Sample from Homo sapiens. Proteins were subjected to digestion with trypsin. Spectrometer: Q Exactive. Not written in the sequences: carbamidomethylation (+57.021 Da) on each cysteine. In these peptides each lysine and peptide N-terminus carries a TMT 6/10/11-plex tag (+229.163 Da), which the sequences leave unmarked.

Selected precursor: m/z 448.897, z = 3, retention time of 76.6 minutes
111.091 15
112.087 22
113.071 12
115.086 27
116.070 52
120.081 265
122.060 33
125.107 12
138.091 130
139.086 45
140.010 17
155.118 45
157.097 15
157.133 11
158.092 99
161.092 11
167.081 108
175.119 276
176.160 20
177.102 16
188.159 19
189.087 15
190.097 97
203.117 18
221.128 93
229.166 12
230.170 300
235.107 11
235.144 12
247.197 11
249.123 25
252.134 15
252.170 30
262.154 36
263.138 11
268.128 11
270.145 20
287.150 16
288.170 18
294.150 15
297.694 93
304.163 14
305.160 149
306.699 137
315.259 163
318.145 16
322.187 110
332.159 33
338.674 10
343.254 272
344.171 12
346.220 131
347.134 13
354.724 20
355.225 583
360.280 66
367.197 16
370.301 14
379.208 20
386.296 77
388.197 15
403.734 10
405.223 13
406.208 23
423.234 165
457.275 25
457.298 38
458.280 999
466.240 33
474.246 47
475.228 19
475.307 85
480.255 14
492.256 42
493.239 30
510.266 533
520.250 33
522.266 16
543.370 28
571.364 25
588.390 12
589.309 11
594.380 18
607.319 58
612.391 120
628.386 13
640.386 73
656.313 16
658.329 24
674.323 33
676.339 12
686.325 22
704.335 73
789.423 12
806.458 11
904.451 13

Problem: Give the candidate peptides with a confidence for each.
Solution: IDIS(+79.97)PSTFR
Est. probability: 0.99
Alternatives: none close

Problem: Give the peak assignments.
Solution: 175.119: y1; 322.187: y2; 423.234: y3; 510.266: y4; 607.319: y5; 304.163: y5++; 343.254: b1; 458.280: b2; 571.364: b3; 158.092: y1-NH3; 305.160: y2-NH3; 405.223: y3-H2O; 406.208: y3-NH3; 203.117: y3-H2O++; 492.256: y4-H2O; 493.239: y4-NH3; 589.309: y5-H2O; 676.339: y6-H3PO4; 338.674: y6-H3PO4++; 789.423: y7-H3PO4; 640.386: b4-H3PO4; 315.259: a1; 543.370: a3; 161.092: internal-ST-CO; 189.087: internal-ST; 221.128: internal-TF-CO; 249.123: internal-TF; 112.087: immonium R-NH3; 120.081: immonium F; 230.170: intact tag

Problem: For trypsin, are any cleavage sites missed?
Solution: None.

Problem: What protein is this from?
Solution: Thyroid hormone receptor-associated protein 3 (THRAP3, Q9Y2W1), residues 679 to 687.